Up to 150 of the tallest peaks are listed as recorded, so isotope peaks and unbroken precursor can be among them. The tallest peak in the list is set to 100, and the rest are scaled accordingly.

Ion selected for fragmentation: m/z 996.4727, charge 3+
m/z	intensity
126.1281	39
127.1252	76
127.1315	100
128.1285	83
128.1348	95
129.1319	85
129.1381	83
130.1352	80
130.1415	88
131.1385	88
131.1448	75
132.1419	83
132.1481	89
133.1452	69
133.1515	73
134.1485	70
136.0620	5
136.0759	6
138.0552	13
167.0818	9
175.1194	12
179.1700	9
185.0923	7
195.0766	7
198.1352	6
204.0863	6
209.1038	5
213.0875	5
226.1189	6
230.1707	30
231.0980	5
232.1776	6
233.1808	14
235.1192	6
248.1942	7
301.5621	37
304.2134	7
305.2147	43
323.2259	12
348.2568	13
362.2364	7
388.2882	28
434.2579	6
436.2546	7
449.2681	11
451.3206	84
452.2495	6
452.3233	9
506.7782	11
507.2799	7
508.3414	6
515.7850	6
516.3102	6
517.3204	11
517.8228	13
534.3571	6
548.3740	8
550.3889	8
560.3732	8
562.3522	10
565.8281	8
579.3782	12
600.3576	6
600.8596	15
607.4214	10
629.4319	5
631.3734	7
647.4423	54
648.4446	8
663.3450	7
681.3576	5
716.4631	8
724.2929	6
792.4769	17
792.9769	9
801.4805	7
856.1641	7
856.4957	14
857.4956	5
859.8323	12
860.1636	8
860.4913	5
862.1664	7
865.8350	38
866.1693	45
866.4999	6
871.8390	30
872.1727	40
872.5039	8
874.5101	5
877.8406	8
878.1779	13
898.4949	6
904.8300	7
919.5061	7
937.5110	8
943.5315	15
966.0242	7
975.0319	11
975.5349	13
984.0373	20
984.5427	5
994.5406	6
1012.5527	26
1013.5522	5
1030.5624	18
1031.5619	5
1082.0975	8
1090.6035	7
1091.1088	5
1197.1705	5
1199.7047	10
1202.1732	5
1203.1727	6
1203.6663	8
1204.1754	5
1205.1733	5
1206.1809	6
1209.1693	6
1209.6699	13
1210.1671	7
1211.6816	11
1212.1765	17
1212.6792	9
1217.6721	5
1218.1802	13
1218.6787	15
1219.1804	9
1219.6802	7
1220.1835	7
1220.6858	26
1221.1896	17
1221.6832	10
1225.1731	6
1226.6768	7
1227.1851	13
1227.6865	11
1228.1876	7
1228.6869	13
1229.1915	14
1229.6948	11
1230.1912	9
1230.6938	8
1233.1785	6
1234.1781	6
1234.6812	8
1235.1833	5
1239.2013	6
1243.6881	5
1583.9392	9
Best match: [TMTpro]-GSLS[Phospho]RSS[Phospho]S[Phospho]PVTELTARS[Phospho]PVK[TMTpro]
P(correct): 35%
Lower-ranked matches: [TMTpro]-GSLSRS[Phospho]S[Phospho]S[Phospho]PVTELTARS[Phospho]PVK[TMTpro] (20%); [TMTpro]-GSLS[Phospho]RS[Phospho]SS[Phospho]PVTELTARS[Phospho]PVK[TMTpro] (10%); [TMTpro]-GSLS[Phospho]RSS[Phospho]S[Phospho]PVT[Phospho]ELTARSPVK[TMTpro] (5%); anything else (30%)
Neutral mass: 2986.396 Da
Assigned peaks (best match): 451.3206 [y1+] | 550.3889 [y2+] | 647.4423 [y3+] | 362.2364 [b1+] | 449.2681 [b2+] | 562.3522 [b3+] | 629.4319 [y3-H2O+] | 716.4631 [y4-H3PO4+] | 1583.9392 [y12-H3PO4+] | 792.4769 [y12-H3PO4++] | 631.3734 [b4-H3PO4+] | 874.5101 [b6-H3PO4+] | 534.3571 [a3+] | 305.2147 [whole tag] | 126.1281 [reporter] | 127.1252 [reporter] | 127.1315 [reporter] | 128.1285 [reporter] | 128.1348 [reporter] | 129.1319 [reporter] | 129.1381 [reporter] | 130.1352 [reporter] | 130.1415 [reporter] | 131.1385 [reporter] | 131.1448 [reporter] | 132.1419 [reporter] | 132.1481 [reporter] | 133.1452 [reporter] | 133.1515 [reporter] | 134.1485 [reporter] | 452.3233 [y1+ iso1] | 648.4446 [y3+ iso1] | 792.9769 [y12-H3PO4++ iso1]

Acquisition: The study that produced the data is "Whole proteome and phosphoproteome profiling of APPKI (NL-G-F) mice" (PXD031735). Sample organism: Mus musculus. The peptides come from proteins digested with trypsin. Mass spectrometer: Q Exactive HF. Fragmentation method: HCD.